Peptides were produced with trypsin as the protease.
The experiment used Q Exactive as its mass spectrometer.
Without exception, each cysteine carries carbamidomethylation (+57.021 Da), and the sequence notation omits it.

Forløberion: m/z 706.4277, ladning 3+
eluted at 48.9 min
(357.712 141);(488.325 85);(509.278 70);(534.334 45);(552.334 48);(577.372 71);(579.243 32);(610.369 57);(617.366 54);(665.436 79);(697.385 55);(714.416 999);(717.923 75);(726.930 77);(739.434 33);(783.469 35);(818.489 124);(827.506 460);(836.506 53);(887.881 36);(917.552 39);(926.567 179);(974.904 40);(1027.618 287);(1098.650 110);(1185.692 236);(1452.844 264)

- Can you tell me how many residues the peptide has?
  Length: 20 residues.

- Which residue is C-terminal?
  Arginine [R].

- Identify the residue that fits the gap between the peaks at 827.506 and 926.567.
  A residue mass of 99.068, that of valine (V), matches the observed gap of 99.061.

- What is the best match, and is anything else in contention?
  - ELLPVLPGISATVLPEILSR: firm

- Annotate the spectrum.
  - 357.712: y6^2+
- 488.325: y4
- 534.334: b5-18
- 552.334: b5
- 577.372: internal PVLPGI
- 617.366: y5
- 665.436: b6
- 697.385: y6-17
- 714.416: y6
- 717.923: y14-18^2+
- 726.930: y14^2+
- 783.469: y15^2+
- 827.506: y7
- 926.567: y8
- 1027.618: y9
- 1098.650: y10
- 1185.692: y11
- 1452.844: y14

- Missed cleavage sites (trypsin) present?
  No site was missed.